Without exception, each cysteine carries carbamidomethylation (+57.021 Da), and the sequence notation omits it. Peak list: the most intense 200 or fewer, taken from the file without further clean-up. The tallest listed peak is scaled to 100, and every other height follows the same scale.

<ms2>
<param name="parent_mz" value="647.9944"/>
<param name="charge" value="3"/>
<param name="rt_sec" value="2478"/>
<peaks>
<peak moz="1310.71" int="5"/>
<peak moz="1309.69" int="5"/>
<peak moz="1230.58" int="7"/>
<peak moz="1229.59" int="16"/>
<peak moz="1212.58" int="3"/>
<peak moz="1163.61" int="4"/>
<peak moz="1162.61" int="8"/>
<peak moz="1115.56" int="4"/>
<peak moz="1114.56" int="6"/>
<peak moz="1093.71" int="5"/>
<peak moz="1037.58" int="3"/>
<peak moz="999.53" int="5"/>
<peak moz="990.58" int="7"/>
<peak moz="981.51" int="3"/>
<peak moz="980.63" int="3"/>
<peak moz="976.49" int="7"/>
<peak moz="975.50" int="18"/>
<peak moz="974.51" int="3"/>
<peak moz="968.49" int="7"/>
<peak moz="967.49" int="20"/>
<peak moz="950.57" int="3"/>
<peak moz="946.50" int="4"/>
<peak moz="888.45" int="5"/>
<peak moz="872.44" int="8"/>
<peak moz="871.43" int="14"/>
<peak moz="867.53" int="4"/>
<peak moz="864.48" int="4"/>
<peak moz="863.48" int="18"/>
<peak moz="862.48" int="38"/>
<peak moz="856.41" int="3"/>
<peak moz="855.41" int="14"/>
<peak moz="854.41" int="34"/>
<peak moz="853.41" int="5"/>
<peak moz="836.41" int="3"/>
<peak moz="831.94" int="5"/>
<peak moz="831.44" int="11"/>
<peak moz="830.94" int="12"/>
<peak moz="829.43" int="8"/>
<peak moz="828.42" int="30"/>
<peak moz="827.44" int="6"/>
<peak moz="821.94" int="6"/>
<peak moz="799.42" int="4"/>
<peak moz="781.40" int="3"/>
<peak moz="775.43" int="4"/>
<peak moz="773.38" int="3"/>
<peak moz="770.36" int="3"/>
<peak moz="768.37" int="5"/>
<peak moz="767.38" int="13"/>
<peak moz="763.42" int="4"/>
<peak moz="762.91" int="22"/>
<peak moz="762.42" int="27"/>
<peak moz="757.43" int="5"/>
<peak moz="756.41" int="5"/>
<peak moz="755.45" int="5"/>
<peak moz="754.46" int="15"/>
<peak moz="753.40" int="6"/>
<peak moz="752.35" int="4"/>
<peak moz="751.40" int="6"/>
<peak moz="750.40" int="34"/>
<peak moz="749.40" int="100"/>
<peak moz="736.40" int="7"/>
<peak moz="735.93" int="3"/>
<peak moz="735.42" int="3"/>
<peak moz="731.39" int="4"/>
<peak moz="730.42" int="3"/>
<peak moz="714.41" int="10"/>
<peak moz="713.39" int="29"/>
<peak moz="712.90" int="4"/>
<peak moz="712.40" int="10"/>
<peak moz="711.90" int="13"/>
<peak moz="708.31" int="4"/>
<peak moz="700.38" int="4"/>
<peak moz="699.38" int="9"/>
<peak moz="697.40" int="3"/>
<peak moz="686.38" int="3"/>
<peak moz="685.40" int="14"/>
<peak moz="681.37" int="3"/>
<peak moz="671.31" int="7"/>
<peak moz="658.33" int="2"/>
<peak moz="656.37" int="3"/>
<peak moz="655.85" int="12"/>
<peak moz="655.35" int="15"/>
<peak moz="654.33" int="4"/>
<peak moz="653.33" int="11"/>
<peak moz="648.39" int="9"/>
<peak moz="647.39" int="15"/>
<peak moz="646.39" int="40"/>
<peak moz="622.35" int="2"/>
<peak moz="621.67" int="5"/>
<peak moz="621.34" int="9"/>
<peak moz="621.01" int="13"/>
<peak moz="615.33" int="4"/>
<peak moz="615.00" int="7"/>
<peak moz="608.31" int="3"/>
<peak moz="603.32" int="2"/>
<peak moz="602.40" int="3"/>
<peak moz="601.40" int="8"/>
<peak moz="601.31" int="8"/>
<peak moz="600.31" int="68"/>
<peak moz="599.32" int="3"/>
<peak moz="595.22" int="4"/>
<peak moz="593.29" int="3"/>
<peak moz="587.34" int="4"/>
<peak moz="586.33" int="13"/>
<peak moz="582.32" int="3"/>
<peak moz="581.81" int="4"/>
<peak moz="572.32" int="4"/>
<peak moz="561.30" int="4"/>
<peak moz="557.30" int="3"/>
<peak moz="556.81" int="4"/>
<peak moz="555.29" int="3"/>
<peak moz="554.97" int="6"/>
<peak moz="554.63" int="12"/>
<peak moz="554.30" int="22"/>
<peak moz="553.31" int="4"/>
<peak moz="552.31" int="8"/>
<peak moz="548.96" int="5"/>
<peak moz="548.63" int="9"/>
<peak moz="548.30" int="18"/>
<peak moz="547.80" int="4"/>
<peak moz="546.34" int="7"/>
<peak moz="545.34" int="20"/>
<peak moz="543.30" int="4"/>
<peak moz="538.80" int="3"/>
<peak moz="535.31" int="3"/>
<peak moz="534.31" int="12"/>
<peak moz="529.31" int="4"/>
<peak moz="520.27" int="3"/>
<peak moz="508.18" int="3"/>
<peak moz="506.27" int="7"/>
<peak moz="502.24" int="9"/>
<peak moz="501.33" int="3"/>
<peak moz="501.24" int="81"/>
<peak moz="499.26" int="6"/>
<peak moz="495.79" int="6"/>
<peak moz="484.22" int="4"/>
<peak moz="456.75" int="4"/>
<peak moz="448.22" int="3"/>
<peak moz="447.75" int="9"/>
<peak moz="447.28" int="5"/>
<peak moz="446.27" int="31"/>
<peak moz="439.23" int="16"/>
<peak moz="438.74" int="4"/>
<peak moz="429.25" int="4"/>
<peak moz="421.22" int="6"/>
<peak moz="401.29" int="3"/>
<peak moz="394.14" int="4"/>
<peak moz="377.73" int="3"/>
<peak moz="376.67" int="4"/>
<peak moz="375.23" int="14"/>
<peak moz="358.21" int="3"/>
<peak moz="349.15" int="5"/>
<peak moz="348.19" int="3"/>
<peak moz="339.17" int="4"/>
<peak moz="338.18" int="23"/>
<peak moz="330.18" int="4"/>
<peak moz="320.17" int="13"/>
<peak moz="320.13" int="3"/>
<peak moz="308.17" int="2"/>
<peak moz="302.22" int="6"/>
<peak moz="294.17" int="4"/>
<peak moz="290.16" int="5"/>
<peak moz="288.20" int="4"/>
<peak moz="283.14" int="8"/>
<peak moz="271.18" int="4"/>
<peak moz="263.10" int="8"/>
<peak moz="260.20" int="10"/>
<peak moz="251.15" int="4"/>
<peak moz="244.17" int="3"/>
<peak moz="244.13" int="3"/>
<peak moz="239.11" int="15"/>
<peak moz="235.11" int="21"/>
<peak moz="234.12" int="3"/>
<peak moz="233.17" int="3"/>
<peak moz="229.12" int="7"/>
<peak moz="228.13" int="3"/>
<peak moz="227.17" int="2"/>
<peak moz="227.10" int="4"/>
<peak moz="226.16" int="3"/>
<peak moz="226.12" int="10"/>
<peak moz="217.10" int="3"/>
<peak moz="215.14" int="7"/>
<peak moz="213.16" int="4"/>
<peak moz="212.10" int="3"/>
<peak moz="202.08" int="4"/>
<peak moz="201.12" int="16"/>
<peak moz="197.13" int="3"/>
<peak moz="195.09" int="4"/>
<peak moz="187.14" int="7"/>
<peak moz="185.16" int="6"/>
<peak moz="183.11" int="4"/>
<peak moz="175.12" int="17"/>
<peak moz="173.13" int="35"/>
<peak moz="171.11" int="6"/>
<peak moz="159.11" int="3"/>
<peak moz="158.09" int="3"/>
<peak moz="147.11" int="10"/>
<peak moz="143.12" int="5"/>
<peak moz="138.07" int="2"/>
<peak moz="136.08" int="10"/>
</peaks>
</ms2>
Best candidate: RAGTDVIN[+0.9840]FLSNFMDLK, 99%
PTMs: deamidation on N8 | Elemental formula: C86H136N22O27S | Calculated mass: 1940.9666 Da | Intensity explained: 26% | Bond coverage: 11 of 16 | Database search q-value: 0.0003 | Order taken from the database: R1-D5, M14-D15
Peak identities: y1 at 147.11 | y2 at 260.20 | y4 at 506.27 | y5 at 653.33 | y6 at 767.38 | y7 at 854.41 | y8 at 967.49 | y9 at 1114.56 | y10 at 1229.59 | b5 at 501.24 | b6 at 600.31 | b7 at 713.39 | b8 at 828.42 | b9 at 975.50 | b5-NH3 at 484.22 | b7-H2O^2 at 348.19 | a6 at 572.32 | a7 at 685.40 | internal SNF at 349.15 | internal FMD at 394.14 | b5 13C at 502.24 | b6 13C at 601.31 | y5 13C at 654.33 | b8 13C at 829.43 | y7 13C at 855.41 | y7 13C2 at 856.41 | y8 13C at 968.49 | b9 13C at 976.49 | y9 13C at 1115.56 | y10 13C at 1230.58

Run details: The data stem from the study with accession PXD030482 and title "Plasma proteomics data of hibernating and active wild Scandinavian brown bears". Sample origin: Ursus arctos arctos. The sample: material: blood plasma (EDTA); extract: 50K MWCO filter permeate. Digestion: trypsin. Measured on Q Exactive HF (HCD).